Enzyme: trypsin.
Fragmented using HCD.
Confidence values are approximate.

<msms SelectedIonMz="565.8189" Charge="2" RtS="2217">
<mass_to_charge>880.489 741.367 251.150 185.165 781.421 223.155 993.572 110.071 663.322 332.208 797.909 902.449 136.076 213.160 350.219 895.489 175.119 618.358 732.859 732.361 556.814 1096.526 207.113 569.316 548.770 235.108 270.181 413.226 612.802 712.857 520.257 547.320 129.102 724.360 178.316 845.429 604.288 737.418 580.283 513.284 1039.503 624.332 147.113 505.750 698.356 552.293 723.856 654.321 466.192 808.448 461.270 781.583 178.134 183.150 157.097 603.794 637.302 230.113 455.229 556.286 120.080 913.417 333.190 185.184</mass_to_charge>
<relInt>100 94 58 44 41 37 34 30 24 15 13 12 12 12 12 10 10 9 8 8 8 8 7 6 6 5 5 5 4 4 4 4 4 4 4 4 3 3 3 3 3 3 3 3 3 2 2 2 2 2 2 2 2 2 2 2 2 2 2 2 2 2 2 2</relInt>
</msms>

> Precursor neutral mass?
Mass (neutral) 1129.623 Da, computed as (m/z − 1.00728) × 2.

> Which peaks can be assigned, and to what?
175.119: y1
333.190: y3
547.320: y5
618.358: y6
781.421: y7
880.489: y8
993.572: y9
251.150: b2
350.219: b3
513.284: b4
332.208: b3-H2O
223.155: a2
556.814: prec-H2O²⁺
185.165: int. LV-CO
207.113: int. YA-CO
213.160: int. LV
235.108: int. YA
110.071: imm. H
136.076: imm. Y

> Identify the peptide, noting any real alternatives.
- HLVYATIGTR (confidence 0.99)

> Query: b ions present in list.
b2, b3 and b4.